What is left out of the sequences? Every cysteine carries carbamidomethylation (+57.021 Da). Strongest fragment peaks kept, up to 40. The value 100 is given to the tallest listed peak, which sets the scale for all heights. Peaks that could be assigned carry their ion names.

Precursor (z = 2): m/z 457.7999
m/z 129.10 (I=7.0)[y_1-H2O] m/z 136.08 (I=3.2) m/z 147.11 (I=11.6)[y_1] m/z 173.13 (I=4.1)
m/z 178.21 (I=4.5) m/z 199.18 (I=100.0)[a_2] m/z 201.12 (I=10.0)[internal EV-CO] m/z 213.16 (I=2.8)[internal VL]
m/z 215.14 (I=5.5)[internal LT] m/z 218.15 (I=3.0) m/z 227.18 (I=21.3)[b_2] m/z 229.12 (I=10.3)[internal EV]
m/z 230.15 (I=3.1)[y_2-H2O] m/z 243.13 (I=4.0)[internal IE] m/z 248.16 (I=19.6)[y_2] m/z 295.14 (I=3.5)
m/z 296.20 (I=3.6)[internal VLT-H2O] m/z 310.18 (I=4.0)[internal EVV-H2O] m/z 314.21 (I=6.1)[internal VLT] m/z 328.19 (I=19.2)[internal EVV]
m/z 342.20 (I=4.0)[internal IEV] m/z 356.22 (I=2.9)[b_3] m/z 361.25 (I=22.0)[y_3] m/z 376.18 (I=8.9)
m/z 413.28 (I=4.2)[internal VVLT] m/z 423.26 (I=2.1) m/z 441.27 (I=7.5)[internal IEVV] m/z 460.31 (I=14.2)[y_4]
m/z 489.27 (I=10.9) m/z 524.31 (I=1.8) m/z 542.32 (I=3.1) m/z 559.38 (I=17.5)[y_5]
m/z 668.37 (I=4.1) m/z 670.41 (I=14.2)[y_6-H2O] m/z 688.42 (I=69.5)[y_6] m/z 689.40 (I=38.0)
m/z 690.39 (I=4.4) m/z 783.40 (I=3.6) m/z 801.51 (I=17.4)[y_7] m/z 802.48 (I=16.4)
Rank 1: LIEVVLTK (99%)
Chemical formula: C43H79N9O12; Calculated monoisotopic mass: 913.5848 Da; Share of listed intensity explained: 78%; Cleavages seen: 7 of 7; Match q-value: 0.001; Source protein: Uncharacterized protein CG16817-like (LOC113492686, A0A7E5VCR1); Residues: 77-84; Protein's organism: Trichoplusia ni; Observed mass: 913.585 Da

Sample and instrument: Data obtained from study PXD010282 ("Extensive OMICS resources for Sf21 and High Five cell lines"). Species listed for the study: Spodoptera frugiperda and Trichoplusia ni. Recorded for this sample: strain: High Five; material: cells; extract: tryptic peptides, high pH reversed-phase prefractionated; method: MaxQuant Andromeda peak list, HCD FTMS. The proteins were cleaved with trypsin. Charge deconvolution was applied to those fragments whose charge was readable.